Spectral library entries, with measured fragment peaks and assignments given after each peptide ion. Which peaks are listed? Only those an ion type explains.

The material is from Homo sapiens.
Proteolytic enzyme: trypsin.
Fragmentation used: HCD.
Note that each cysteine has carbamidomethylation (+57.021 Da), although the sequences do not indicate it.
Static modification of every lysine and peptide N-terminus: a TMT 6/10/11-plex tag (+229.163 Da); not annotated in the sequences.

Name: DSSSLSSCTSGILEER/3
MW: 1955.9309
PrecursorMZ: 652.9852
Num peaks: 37
112.0869 51 imm(R-NH3)
133.0431 333 imm(C(cam))
158.0924 133 y1-NH3
175.1191 484 y1
201.1232 52 int(SL)
230.1704 231 intact tag
243.1338 72 int(LE)
258.1452 67 int(SGI)
287.1357 74 y2-NH3
304.1620 311 y2
345.1976 89 b1
432.2280 81 b2
433.2035 120 y3
491.2667 63 a3
501.2503 96 b3-H2O
519.2624 271 b3
529.2615 61 y4-NH3
546.2888 313 y4
578.2991 206 a4
588.2834 387 b4-H2O
606.2940 999 b4
659.3737 100 y5
691.3823 183 a5
701.3655 108 b5-H2O
716.3946 366 y6
719.3782 441 b5
788.3994 216 b6-H2O
803.4268 407 y7
806.4104 210 b6
865.4515 120 a7
875.4307 128 b7-H2O
893.4427 107 b7
904.4747 263 y8
905.4769 283 y8 13C
1064.5051 105 y9
1065.5070 122 y9 13C
1151.5354 67 y10
Reliability: firm, 99%

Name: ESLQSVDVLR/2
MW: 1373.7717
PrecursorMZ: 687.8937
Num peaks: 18
112.0870 69 imm(R-NH3)
158.0927 163 y1-NH3
175.1191 785 y1
230.1703 999 intact tag
271.1766 120 y2-NH3
288.2036 141 y2
331.2188 106 a1
359.2132 206 b1
387.2719 499 y3
446.2447 218 b2
559.3298 189 b3
678.8876 100 precursor-H2O 2+
774.4174 168 b5
816.4579 68 y7
873.4903 87 b6
988.5139 558 b7
1016.5721 267 y9
1087.5830 127 b8
Reliability: firm, 99%

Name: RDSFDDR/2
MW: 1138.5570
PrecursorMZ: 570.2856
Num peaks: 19
112.0869 106 imm(R-NH3)
120.0810 101 imm(F)
158.0924 189 y1-NH3
175.1190 999 y1
230.1702 420 intact tag
273.1189 70 y2-NH3
290.1459 594 y2
386.2720 49 b1
425.7173 61 b5 2+
483.2299 59 b6 2+
484.2714 44 b2-NH3
561.2824 143 precursor-H2O 2+
561.7725 261 precursor-NH3 2+
639.2729 62 y5
754.3010 62 y6
833.3986 157 b5-NH3
850.4266 230 b5
948.4232 56 b6-NH3
965.4540 141 b6
Reliability: good, 90%

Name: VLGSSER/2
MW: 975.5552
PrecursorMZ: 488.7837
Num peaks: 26
112.0870 170 imm(R-NH3)
158.0924 298 y1-NH3
175.1190 964 y1
189.0869 47 int(SE-CO)
217.0818 72 int(SE)
230.1702 999 intact tag
287.1348 78 y2-NH3
301.2437 284 a1
304.1615 57 y2
329.2390 377 b1
374.1667 82 y3-NH3
442.3238 135 b2
478.2247 38 y4
479.7815 92 precursor-H2O 2+
499.3444 212 b3
518.2218 85 y5-NH3
535.2465 110 y5
558.3810 93 a4
568.3650 69 b4-H2O
586.3771 279 b4
630.3211 38 y6-H2O
631.3027 65 y6-NH3
645.4143 95 a5
648.3315 348 y6
655.3985 140 b5-H2O
673.4081 231 b5
Reliability: firm, 99%

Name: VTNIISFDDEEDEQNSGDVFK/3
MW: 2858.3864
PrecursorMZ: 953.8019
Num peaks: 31
120.0808 999 imm(F)
207.1132 112 int(SF-CO)
217.0822 112 int(DE-CO)
228.1335 104 int(NI)
230.1702 686 intact tag
231.0616 84 int(DD)
235.1076 128 int(SF)
243.1096 103 int(QN)
245.0768 241 int(DE)
329.2384 168 b1
360.1034 88 int(DDE)
376.2759 993 y1
523.3449 712 y2
544.3297 610 b3
605.3806 288 y3-NH3
622.4143 332 y3
629.4189 261 a4
657.4139 798 b4
737.4409 129 y4
770.4972 786 b5
794.4612 359 y5
839.5197 125 b6-H2O
857.5281 280 b6
881.4919 311 y6
978.5123 96 y7-NH3
986.5853 110 b7-H2O
995.5300 233 y7
1119.6208 134 b8
1234.6495 183 b9
1492.7465 113 b11
1607.7565 111 b12
Reliability: firm, 99%